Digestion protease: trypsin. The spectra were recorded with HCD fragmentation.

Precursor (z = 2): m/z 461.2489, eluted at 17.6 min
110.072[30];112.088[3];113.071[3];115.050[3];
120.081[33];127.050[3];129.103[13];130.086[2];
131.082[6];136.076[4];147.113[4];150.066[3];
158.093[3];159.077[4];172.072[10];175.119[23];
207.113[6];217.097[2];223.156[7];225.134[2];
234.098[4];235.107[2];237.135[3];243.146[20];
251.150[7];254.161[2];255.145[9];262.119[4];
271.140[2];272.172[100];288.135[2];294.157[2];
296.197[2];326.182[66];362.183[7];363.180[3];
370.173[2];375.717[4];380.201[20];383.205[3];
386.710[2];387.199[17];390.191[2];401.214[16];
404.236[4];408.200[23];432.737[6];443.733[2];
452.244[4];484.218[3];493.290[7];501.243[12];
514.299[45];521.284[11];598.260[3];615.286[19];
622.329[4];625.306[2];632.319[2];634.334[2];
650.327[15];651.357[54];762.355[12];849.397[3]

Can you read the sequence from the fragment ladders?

For precursor m/z 461.2489 and charge 2+: neutral mass 920.483 Da.

The y series goes from the C-terminus, and its starting value is water plus a proton (19.018):
y1 175.119: +156.101 = R
y2 272.172: +97.053 = P
y3 401.214: +129.042 = E
y4 514.299: +113.085 = L/I
y5 651.357: +137.058 = H
Gap between the last y ion and the whole peptide (MH+): 270.13 = a gap that fits N + R (order open)

b ladder, starting at 1.007 for a proton, read from the N-terminus:
b? 115.050: +114.043 = a mass that would fit N, or G + G
b? 172.072: +57.022 = G
b? 271.140: +99.068 = V
b? 408.200: +137.060 = H
b? 521.284: +113.084 = L/I
b? 650.327: +129.043 = E
Last b ion to whole peptide (MH+, less water): 253.15 = a gap that fits P + R (order open)

These singly charged ions give only part of the sequence: [114.043 Da]GVHLEPR. Any L could be I.

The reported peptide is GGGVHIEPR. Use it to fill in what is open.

- GG: calculated 114.043, observed 114.043
Whole peptide: calculated 920.483 Da, measured 920.483.

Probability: 99%
Interpreted peaks:
  110.07 imm(H)
  112.09 imm(R-NH3)
  115.05 b2
  158.09 y1-NH3
  172.07 b3
  175.12 y1
  223.16 internal-HI-CO
  237.14 internal-VH
  243.15 a4
  251.15 internal-HI
  254.16 y2-H2O
  255.15 y2-NH3
  271.14 b4
  272.17 y2
  294.16 internal-GVH
  326.18 y5^2
  375.72 y6^2
  380.20 a5
  383.21 y3-H2O
  390.19 b5-H2O
  401.21 y3
  408.20 b5
  432.74 y8^2
  452.24 parent-H2O^2
  493.29 a6
  514.30 y4
  521.28 b6
  622.33 a7
  632.32 b7-H2O
  634.33 y5-NH3
  650.33 b7
  651.36 y5